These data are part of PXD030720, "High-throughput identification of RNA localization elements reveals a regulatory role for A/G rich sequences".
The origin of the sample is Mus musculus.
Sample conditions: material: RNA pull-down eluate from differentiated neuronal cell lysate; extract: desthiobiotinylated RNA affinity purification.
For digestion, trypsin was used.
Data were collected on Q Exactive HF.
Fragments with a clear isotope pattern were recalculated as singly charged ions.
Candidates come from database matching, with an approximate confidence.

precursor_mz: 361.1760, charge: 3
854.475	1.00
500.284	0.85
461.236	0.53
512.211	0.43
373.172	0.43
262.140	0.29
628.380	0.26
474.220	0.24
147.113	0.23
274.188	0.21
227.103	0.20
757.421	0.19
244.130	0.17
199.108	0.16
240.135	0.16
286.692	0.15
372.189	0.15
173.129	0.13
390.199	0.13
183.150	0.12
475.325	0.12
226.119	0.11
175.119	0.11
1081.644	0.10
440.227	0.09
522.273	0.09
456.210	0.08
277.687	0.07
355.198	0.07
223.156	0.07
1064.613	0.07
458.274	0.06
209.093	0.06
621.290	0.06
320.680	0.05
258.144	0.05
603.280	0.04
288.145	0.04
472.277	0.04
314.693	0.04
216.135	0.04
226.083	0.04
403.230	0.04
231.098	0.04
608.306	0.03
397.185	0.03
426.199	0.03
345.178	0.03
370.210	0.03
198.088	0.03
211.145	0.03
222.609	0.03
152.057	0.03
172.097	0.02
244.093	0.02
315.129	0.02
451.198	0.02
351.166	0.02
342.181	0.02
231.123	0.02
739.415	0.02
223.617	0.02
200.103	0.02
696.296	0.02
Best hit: DKTEFAQDK
How sure: near certain
Molecular formula: C46H72N12O18
Precursor error: -2.4 ppm
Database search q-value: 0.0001
Source protein: tRNA (adenine(58)-N(1))-methyltransferase non-catalytic subunit TRM6 (Trmt6, Q8CE96)
Position in protein: 138-146
Species: Mus musculus
Observed mass: 1080.506 Da
Ion assignments:
- 147.113: y(1)
- 216.135: a(2)
- 222.609: y(4)-NH3++
- 226.119: b(2)-H2O
- 227.103: b(2)-NH3
- 231.123: y(4)++
- 244.130: b(2)
- 262.140: y(2)
- 315.129: internal-AQD
- 345.178: b(3)
- 372.189: y(3)-H2O
- 373.172: y(3)-NH3
- 390.199: y(3)
- 456.210: b(4)-H2O
- 461.236: y(4)
- 474.220: b(4)
- 603.280: b(5)-H2O
- 608.306: y(5)
- 621.290: b(5)